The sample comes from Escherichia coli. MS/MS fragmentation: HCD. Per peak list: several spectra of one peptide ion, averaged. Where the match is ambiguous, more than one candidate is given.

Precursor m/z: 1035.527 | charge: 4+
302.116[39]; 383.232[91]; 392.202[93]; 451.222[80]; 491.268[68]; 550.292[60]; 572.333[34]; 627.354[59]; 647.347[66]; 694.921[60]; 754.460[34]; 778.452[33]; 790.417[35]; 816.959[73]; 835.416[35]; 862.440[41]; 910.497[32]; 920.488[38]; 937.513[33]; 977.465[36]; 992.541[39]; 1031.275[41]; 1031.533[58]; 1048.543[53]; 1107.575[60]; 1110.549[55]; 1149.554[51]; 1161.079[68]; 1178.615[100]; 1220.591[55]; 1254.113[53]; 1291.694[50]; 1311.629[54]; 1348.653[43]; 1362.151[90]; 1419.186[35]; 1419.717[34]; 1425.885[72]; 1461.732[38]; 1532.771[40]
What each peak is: y4 = 392.202, y5 +V = 491.268, y8 +ELE = 862.440, y9 +D = 977.465, y11 +TA = 1149.554, y12 +A = 1220.591, y13 +Q = 1348.653, y14 +I = 1461.732, y15 +A = 1532.771, y16++ +H = 835.416, y21++ = 1110.549, y22++ +T = 1161.079, y23++ +W = 1254.113, y24++ +D = 1311.629, y25++ +T = 1362.151, b4 = 451.222, b5 +V = 550.292, b8 +VRD = 920.488, b15++ = 816.959, b10-H2O++ = 572.333, precursor-NH3++++ = 1031.275, internal-DW = 302.116, precursor-NH3++++ iso1 = 1031.533
Proposed peptides:
- Q(-17.03)PLEVVRDKLAAITDWTAENVHHAIQATADELEVGMGK: almost certain, 99%
Bond coverage: 18 of 37
Organism: Escherichia coli
Order not fixed by the main ion series: Q1-E4, V6-D8, K9-I13, A18-H22, T28-A29, E31-E33, G35-K38